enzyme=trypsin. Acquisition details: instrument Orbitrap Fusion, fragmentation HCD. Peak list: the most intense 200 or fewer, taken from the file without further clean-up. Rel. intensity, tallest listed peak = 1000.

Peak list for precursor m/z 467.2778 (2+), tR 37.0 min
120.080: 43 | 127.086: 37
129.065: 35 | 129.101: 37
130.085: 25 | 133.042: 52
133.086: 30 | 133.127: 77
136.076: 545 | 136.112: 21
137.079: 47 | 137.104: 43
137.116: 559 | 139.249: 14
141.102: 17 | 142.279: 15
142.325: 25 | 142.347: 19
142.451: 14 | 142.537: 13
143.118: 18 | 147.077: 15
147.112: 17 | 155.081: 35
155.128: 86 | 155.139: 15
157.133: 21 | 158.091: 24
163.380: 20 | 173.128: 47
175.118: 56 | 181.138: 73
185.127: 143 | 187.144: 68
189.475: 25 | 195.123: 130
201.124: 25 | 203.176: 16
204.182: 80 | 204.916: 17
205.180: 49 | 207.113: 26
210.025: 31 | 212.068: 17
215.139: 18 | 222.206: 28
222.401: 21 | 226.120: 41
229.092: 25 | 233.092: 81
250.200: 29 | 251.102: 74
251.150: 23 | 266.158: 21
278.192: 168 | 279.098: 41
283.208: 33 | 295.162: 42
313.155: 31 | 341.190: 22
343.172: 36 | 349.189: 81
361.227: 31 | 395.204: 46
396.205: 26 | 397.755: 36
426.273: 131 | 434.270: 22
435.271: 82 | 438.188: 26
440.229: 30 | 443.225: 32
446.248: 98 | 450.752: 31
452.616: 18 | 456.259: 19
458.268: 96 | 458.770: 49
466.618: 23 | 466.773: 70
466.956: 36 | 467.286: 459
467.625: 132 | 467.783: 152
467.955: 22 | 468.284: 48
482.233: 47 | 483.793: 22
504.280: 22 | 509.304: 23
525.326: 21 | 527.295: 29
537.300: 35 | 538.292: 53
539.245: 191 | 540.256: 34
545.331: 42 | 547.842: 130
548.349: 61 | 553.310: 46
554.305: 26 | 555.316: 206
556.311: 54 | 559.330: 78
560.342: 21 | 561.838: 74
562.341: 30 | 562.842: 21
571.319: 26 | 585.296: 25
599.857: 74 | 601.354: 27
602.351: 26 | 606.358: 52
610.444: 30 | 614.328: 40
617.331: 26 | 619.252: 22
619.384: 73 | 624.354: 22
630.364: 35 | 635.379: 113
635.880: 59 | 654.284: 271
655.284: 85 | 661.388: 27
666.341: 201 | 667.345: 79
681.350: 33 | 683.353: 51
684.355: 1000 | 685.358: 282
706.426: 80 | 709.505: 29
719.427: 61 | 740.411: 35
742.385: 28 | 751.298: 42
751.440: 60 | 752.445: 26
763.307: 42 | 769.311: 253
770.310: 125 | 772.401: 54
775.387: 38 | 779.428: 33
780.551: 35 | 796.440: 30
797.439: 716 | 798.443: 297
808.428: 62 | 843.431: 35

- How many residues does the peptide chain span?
  It has 7 residues.

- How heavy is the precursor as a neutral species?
  932.541 Da, where the mass equals 2 times (m/z − 1.00728).

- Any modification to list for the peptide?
  Yes. Present: a heavy SILAC label on K1 and a heavy SILAC label on R7.

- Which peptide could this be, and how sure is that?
  K[Label:13C(6)15N(2)]IEELQR[Label:13C(6)15N(4)]
Estimated probability: 99%

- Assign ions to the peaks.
  m/z 185.127: y1
m/z 222.206: a2
m/z 250.200: b2
m/z 361.227: b3-18
m/z 426.273: y3
m/z 458.268: precursor-18(2+)
m/z 458.770: precursor-18(2+)+i
m/z 537.300: y4-18
m/z 538.292: y4-17
m/z 555.316: y4
m/z 666.341: y5-18
m/z 667.345: y5-18+i
m/z 684.355: y5
m/z 685.358: y5+i
m/z 779.428: y6-18
m/z 797.439: y6
m/z 798.443: y6+i